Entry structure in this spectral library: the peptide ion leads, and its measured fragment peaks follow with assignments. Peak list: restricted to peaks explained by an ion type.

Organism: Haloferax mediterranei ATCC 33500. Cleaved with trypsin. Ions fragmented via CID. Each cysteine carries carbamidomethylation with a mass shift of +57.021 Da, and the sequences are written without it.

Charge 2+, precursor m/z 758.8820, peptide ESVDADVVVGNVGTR
mz 72.080 abund 9367 "V immonium" | mz 159.075 abund 2282 "int GT" | mz 175.118 abund 4363 "y1" | mz 217.082 abund 1533 "b2" | mz 298.140 abund 3430 "b3-H2O"
mz 333.188 abund 3440 "y3" | mz 413.167 abund 1994 "b4-H2O" | mz 431.178 abund 2370 "b4" | mz 484.205 abund 2373 "b5-H2O" | mz 603.317 abund 10000 "y6"
mz 617.237 abund 4611 "b6" | mz 698.295 abund 5132 "b7-H2O" | mz 702.386 abund 7421 "y7" | mz 716.310 abund 2757 "b7" | mz 797.360 abund 2444 "b8-H2O"
mz 801.462 abund 7164 "y8" | mz 815.378 abund 1211 "b8" | mz 900.512 abund 2691 "y9" | mz 1015.550 abund 3816 "y10" | mz 1201.600 abund 2708 "y12"
Confidence: 99%

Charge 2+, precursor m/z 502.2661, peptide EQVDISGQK
mz 72.080 abund 6606 "V immonium" | mz 102.054 abund 786 "a1" | mz 147.113 abund 1323 "y1" | mz 240.098 abund 5801 "b2-H2O" | mz 258.108 abund 1101 "b2"
mz 273.118 abund 595 "int SGQ" | mz 339.169 abund 1731 "b3-H2O" | mz 357.178 abund 1005 "b3" | mz 419.224 abund 10000 "y4" | mz 454.194 abund 2505 "b4-H2O"
mz 532.313 abund 2864 "y5" | mz 567.272 abund 2205 "b5-H2O" | mz 568.264 abund 484 "b5-NH3" | mz 647.333 abund 7920 "y6" | mz 728.399 abund 1052 "y7-H2O"
mz 746.402 abund 4651 "y7"
Confidence: 90%